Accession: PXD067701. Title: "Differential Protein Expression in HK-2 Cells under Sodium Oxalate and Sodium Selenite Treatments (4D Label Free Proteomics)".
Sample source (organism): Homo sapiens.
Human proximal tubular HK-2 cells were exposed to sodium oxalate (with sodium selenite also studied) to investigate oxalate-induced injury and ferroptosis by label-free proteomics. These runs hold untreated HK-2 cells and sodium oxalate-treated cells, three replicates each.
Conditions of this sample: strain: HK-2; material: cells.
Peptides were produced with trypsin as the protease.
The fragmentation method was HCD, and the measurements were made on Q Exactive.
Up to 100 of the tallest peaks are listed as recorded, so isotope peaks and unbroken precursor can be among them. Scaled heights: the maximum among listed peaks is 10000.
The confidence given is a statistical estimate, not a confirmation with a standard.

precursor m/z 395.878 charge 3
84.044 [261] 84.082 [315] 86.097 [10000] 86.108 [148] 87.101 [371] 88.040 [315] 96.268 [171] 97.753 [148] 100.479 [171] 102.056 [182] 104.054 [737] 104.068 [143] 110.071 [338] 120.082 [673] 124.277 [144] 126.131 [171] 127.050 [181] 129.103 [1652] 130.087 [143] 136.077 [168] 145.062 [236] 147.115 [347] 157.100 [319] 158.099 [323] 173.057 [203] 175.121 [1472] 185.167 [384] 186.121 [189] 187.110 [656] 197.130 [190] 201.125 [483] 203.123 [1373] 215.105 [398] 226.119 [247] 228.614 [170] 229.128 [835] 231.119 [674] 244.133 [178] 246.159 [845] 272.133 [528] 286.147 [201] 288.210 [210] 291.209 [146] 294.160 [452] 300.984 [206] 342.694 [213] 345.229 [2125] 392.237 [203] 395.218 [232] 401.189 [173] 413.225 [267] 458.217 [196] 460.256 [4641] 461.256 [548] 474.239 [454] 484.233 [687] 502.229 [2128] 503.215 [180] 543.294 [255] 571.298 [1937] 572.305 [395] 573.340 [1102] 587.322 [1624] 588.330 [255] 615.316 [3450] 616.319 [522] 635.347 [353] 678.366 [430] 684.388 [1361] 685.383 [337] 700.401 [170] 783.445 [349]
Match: DGVMVLSATHR
How sure: 95%
Explained intensity: 53%
Bond coverage: 6 of 10
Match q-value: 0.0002
Protein: 5'-AMP-activated protein kinase subunit beta-1 (PRKAB1, Q9Y478)
Location: 246-256
Order not fixed by the main ion series: D1-G2, V3-M4, S7-A8, T9-H10
Annotated peaks:
m/z 86.10: immonium L/I
m/z 615.32: b6
m/z 502.23: b5
m/z 571.30: y5
m/z 587.32: a6
m/z 175.12: y1
m/z 684.39: y6
m/z 104.05: immonium M
m/z 616.32: b6 M+1
m/z 201.13: LS internal
m/z 474.24: a5
m/z 572.31: y5 M+1
m/z 87.10: immonium L/I M+1
m/z 783.45: y7
m/z 110.07: immonium H
m/z 88.04: a1
m/z 413.23: y3
m/z 588.33: a6 M+1
m/z 145.06: a2
m/z 395.22: y3-H2O
m/z 342.69: y6 2+
m/z 173.06: b2
m/z 286.15: y5 2+
m/z 244.13: a3